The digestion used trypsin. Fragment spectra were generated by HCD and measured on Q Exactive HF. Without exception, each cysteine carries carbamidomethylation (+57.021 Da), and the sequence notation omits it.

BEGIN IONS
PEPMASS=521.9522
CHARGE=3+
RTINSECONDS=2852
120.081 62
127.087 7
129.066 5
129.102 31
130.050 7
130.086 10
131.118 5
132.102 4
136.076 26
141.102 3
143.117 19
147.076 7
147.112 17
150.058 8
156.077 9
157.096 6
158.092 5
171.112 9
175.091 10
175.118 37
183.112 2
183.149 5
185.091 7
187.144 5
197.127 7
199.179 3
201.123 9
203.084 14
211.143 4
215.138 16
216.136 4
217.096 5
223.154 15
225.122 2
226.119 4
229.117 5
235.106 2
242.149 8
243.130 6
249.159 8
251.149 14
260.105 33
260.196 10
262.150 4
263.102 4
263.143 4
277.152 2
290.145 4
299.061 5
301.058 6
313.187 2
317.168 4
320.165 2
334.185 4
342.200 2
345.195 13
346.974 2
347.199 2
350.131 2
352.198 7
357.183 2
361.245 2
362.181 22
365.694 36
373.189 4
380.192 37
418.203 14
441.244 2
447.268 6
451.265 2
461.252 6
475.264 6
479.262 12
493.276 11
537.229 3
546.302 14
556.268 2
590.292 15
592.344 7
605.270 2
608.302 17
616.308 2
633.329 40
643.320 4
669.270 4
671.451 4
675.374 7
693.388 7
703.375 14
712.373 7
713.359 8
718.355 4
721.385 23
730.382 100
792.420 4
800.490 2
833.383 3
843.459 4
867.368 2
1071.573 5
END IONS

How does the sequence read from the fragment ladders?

For the precursor at m/z 521.9522 in charge state 3+, the neutral mass is 1562.835 Da.

y series, C-terminal end first, starting from the mass of water plus a proton (19.018):
y1 175.118: +156.100 = R
y2 290.145: +115.027 = D
y3 418.203: +128.058 = Q
y4 546.302: +128.099 = K
y5 633.329: +87.027 = S
y6 730.382: +97.053 = P
y7 843.459: +113.077 = L/I
y9 1071.573: +228.114 = a gap that fits D + L/I, or E + V (order open)
Final y -> MH+: 492.27 = a gap, not read here

Series: b; read from: N-terminus; start: a proton (1.007):
b2 243.130: +242.123 = a gap that fits E + L/I, or K + N (order open)
b3 380.192: +137.062 = H
b4 493.276: +113.084 = L/I
b5 608.302: +115.026 = perhaps D
b6 721.385: +113.083 = L/I

So far the sequence reads [242.123 Da]HL[115.026 Da]LLPSKQDR, with masses in place of the unread parts. I and L are not distinguished.

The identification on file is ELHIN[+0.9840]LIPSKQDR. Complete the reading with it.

242.123 Da is EL, whose residues add up to 242.127.
115.026 Da is N[+0.9840], whose residues add up to 115.027.
The whole peptide comes to 1562.842 Da, against 1562.835 measured.

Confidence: 0.99
Fragment annotation: 157.096 = internal PS-CO | 158.092 = y1-NH3 | 175.118 = y1 | 183.149 = internal IP-CO | 185.091 = internal PS | 201.123 = internal IN[+0.9840]-CO | 211.143 = internal IP | 215.138 = a2 | 216.136 = internal SK | 223.154 = internal LH-CO | 225.122 = b2-H2O | 229.117 = internal IN[+0.9840] | 243.130 = b2 | 251.149 = internal LH | 290.145 = y2 | 313.187 = internal PSK | 317.168 = y5++ | 342.200 = internal IN[+0.9840]L | 352.198 = a3 | 357.183 = y6-NH3++ | 362.181 = b3-H2O | 365.694 = y6++ | 380.192 = b3 | 418.203 = y3 | 441.244 = y11+++ | 475.264 = b4-H2O | 479.262 = internal LHIN[+0.9840] | 493.276 = b4 | 546.302 = y4 | 556.268 = internal PSKQD | 590.292 = b5-H2O | 608.302 = b5 | 616.308 = y5-NH3 | 633.329 = y5 | 693.388 = a6 | 703.375 = b6-H2O | 712.373 = y6-H2O | 713.359 = y6-NH3 | 721.385 = b6 | 730.382 = y6 | 843.459 = y7 | 1071.573 = y9